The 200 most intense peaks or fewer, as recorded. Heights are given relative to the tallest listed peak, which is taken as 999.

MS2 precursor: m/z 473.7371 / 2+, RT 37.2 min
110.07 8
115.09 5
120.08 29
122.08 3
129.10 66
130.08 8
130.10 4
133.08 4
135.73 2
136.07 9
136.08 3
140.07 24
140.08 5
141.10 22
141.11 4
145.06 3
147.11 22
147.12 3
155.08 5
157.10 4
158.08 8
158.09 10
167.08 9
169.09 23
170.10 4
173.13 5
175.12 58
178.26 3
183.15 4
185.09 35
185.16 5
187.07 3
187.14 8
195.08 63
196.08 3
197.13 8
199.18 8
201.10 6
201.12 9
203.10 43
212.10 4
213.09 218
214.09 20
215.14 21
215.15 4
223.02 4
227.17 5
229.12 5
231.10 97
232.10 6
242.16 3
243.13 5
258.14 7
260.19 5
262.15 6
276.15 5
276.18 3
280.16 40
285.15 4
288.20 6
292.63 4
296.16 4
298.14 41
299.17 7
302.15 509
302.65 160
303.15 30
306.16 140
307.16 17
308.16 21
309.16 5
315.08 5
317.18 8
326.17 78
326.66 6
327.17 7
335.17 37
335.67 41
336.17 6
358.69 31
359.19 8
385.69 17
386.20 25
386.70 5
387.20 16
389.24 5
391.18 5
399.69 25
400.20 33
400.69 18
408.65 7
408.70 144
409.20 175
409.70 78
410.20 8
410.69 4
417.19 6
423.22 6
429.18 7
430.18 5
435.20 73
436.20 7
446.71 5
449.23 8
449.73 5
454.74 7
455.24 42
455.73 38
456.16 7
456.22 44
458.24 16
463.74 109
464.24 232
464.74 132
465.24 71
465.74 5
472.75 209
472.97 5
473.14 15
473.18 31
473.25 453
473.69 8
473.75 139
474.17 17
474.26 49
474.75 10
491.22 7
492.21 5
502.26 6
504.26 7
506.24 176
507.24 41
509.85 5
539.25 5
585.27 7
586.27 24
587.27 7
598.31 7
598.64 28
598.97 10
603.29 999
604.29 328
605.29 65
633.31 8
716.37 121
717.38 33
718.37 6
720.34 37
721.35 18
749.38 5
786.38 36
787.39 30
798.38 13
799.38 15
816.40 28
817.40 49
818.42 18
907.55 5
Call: ETLPAEMR
ID confidence: 0.99
Modifications: none
Elemental formula: C39H67N11O14S
Matched intensity: 50%
Organism: Homo sapiens
Identified fragments: y1 (175.12), y2 (306.16), y3 (435.20), y4 (506.24), y5 (603.29), y5 2+ (302.15), y6 (716.37), y6 2+ (358.69), b2 (231.10), y1-NH3 (158.09), y3-H2O (417.19), y5-NH3 (586.27), b2-H2O (213.09), b3-H2O (326.17), b4-H2O (423.22), a2 (203.10), PAE internal (298.14), PAEM internal (429.18), y5 2+ M+1 (302.65), y5 2+ M+2 (303.15), y6 2+ M+1 (359.19), y3 M+1 (436.20), y4 M+1 (507.24), y5-NH3 M+1 (587.27), y5 M+1 (604.29), y5 M+2 (605.29), y6 M+1 (717.38)

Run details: The sample comes from Homo sapiens. Fragmentation | HCD.